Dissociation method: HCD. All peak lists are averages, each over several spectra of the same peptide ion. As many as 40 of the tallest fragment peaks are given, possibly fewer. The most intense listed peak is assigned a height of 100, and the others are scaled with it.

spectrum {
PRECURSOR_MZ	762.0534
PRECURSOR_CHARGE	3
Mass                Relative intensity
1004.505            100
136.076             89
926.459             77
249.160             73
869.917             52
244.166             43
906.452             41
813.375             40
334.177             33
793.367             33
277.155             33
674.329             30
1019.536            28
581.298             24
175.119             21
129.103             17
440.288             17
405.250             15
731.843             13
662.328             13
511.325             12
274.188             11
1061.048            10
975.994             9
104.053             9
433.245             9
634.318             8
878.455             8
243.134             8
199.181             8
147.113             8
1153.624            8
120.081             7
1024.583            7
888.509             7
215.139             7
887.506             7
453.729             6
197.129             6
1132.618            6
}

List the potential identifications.
YLGVLLYDADRIEEAASTER (99%)

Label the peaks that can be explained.
136.076	imm Y
175.119	y1
215.139	int IE-CO
243.134	int IE
249.160	a2
277.155	b2
334.177	b3
405.250	a4
433.245	b4
581.298	y10²⁺
634.318	y6
674.329	y12²⁺
731.843	y13²⁺
813.375	y14²⁺
869.917	y15²⁺
926.459	y16²⁺
975.994	y17²⁺
1004.505	y18²⁺
1061.048	y19²⁺